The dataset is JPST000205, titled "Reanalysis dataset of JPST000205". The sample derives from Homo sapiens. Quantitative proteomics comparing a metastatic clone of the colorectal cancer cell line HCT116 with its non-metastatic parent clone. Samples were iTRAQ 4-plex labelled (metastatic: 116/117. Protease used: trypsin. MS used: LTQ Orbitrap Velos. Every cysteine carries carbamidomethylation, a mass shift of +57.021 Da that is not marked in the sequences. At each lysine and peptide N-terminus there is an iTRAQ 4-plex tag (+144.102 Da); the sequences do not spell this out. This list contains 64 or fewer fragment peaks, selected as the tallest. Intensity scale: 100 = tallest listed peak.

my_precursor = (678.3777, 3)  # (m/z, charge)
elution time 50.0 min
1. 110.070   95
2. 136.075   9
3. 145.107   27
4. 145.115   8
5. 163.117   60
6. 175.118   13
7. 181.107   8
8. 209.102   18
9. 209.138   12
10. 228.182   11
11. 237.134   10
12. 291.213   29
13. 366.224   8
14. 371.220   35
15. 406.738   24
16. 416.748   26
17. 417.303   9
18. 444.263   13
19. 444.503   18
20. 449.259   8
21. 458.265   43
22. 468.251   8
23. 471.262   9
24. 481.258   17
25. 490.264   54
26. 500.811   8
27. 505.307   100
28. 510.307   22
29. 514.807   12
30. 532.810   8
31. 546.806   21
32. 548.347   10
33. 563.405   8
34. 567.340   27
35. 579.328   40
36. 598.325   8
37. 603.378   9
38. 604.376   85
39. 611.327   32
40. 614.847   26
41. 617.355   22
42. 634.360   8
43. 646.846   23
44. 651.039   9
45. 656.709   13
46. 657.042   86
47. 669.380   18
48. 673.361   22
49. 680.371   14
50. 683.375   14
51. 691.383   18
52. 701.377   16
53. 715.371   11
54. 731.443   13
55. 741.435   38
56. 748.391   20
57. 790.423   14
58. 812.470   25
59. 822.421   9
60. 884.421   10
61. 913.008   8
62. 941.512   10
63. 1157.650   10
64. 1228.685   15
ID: KWQTM[+15.9949]IEAHVDVK - confident, 99%
Mods: oxidation on M5
Molecular formula: C83[13C]9H149N22[15N]3O24S
Theoretical neutral mass: 2032.1141 Da
Precursor mass error: -1.4 ppm
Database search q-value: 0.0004
Protein: Small ribosomal subunit protein eS1 (RPS3A, P61247)
Protein positions: 116-128
Species: Homo sapiens
Marked peaks:
1. 110.070   95 <Imm-H>
2. 136.075   9 <?>
3. 145.107   27 <tag ion>
4. 145.115   8 <?>
5. 163.117   60 <?>
6. 175.118   13 <?>
7. 181.107   8 <int. AH-CO>
8. 209.102   18 <int. AH>
9. 209.138   12 <int. HV-CO>
10. 228.182   11 <?>
11. 237.134   10 <int. HV>
12. 291.213   29 <y(1)+>
13. 366.224   8 <b(3)++>
14. 371.220   35 <y(5)++>
15. 406.738   24 <y(6)++>
16. 416.748   26 <b(4)++>
17. 417.303   9 <b(1)+>
18. 444.263   13 <?>
19. 444.503   18 <?>
20. 449.259   8 <?>
21. 458.265   43 <?>
22. 468.251   8 <?>
23. 471.262   9 <y(7)++>
24. 481.258   17 <b(5)-H2O++>
25. 490.264   54 <b(5)++>
26. 500.811   8 <?>
27. 505.307   100 <y(3)+>
28. 510.307   22 <?>
29. 514.807   12 <?>
30. 532.810   8 <?>
31. 546.806   21 <b(6)++>
32. 548.347   10 <?>
33. 563.405   8 <?>
34. 567.340   27 <?>
35. 579.328   40 <?>
36. 598.325   8 <?>
37. 603.378   9 <b(2)+>
38. 604.376   85 <y(4)+>
39. 611.327   32 <b(7)++>
40. 614.847   26 <?>
41. 617.355   22 <?>
42. 634.360   8 <?>
43. 646.846   23 <b(8)++>
44. 651.039   9 <?>
45. 656.709   13 <?>
46. 657.042   86 <precursor-CH4SO+++>
47. 669.380   18 <?>
48. 673.361   22 <?>
49. 680.371   14 <?>
50. 683.375   14 <?>
51. 691.383   18 <?>
52. 701.377   16 <?>
53. 715.371   11 <b(9)++>
54. 731.443   13 <b(3)+>
55. 741.435   38 <y(5)+>
56. 748.391   20 <?>
57. 790.423   14 <?>
58. 812.470   25 <y(6)+>
59. 822.421   9 <b(11)++>
60. 884.421   10 <?>
61. 913.008   8 <?>
62. 941.512   10 <y(7)+>
63. 1157.650   10 <b(7)-CH4SO+>
64. 1228.685   15 <b(8)-CH4SO+>